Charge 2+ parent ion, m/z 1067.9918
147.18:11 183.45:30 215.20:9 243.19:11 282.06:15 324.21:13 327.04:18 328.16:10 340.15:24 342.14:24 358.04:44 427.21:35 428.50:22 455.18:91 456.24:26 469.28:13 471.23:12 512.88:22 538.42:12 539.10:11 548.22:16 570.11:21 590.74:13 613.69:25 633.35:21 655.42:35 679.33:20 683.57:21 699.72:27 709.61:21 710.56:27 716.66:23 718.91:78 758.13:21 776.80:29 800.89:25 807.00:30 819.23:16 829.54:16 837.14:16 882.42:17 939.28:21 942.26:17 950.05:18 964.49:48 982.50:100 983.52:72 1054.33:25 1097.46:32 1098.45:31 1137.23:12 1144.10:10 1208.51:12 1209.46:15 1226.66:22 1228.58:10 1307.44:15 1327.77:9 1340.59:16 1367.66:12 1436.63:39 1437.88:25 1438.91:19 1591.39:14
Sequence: [Gln->pyro-Glu]-QTEIEDPLEDPTTGDQVHK
Reliability: very strong
Modifications: cyclisation to pyroglutamate on the N-terminus | Matched intensity: 39% | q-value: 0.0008 | Source protein: V-type proton ATPase subunit a (atp6v0a1b, A0A8M3AYX3) | Residues: 199-217 | Observed mass: 2133.969 Da | Order not fixed by the main ion series: Q1-E3, E5-D6, P7-L8, P11-T13, G14-H18
Annotated peaks:
147.18  y1+
324.21  b3-H2O+
342.14  b3+
427.21  a4+
455.18  b4+
456.24  b4+ iso1
613.69  y11++
683.57  y6+
718.91  y13++
982.50  y9+
983.52  y9+ iso1
1097.46  y10+
1208.51  y11-H2O+
1209.46  y11-NH3+
1226.66  y11+
1436.63  y13+

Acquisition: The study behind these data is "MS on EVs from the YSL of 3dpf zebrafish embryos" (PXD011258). The sample was obtained from Danio rerio. Sample details: material: extracellular vesicles. Digestion: trypsin. Instrument = LTQ Orbitrap; fragmentation = HCD. Fragments were measured at unit resolution, so match them within 0.5 m/z.